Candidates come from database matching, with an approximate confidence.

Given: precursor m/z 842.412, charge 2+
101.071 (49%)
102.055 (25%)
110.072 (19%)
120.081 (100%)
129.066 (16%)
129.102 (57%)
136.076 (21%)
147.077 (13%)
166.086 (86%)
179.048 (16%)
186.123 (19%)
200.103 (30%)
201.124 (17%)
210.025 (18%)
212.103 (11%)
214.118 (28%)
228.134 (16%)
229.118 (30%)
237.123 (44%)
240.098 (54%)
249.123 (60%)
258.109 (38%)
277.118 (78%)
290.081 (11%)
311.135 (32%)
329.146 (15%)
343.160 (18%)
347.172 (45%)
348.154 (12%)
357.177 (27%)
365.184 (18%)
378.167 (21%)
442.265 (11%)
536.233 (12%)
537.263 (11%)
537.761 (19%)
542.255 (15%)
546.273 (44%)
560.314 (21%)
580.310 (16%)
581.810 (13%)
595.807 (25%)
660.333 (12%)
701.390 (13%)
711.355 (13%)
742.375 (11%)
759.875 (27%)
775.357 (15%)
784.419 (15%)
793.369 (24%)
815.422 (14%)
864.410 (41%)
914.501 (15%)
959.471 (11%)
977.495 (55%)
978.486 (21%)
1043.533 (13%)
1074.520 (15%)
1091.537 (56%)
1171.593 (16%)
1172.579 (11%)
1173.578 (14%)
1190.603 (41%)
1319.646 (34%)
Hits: {"FETSAKEAINVEQAF": 0.99}
Calculated monoisotopic mass: 1682.8152 Da
Matched intensity: 77%
Species: Homo sapiens
Neutral mass: 1682.809 Da
Labelled peaks: 101.071 Q immonium | 102.055 E immonium | 120.081 F immonium | 166.086 y1 | 186.123 int. NV-CO | 200.103 int. QA | 201.124 int. VE-CO | 214.118 int. NV | 228.134 int. IN | 229.118 int. VE | 237.123 y2 | 240.098 int. EQ-H2O | 249.123 a2 | 258.109 int. EQ | 277.118 b2 | 311.135 int. EQA-H2O | 329.146 int. EQA | 343.160 int. NVE | 347.172 y3-H2O | 348.154 y3-NH3 | 357.177 int. VEQ | 365.184 y3 | 378.167 b3 | 442.265 int. KEAI | 536.233 b5 | 537.263 b10-H2O²⁺ | 537.761 b10-NH3²⁺ | 546.273 b10²⁺ | 595.807 b11²⁺ | 660.333 b12²⁺ | 759.875 b14²⁺ | 775.357 b7-H2O | 793.369 b7 | 864.410 b8 | 977.495 b9 | 1074.520 b10-NH3 | 1091.537 b10 | 1173.578 b11-NH3 | 1190.603 b11 | 1319.646 b12

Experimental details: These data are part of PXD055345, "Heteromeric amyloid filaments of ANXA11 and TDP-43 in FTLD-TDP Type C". This one is from Homo sapiens. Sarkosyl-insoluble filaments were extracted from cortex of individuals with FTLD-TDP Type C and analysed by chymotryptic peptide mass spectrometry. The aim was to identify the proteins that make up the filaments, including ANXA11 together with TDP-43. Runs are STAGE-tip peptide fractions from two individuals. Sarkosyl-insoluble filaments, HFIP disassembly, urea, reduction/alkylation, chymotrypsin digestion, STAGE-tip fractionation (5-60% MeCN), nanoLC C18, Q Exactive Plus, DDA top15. Conditions of this sample: material: prefrontal cortex, sarkosyl-insoluble filament extract; clinical group: FTLD-TDP type C; extract: sarkosyl-insoluble, chymotrypsin digest; fraction: 3. Enzyme: chymotrypsin. Instrument: Q Exactive Plus, HCD.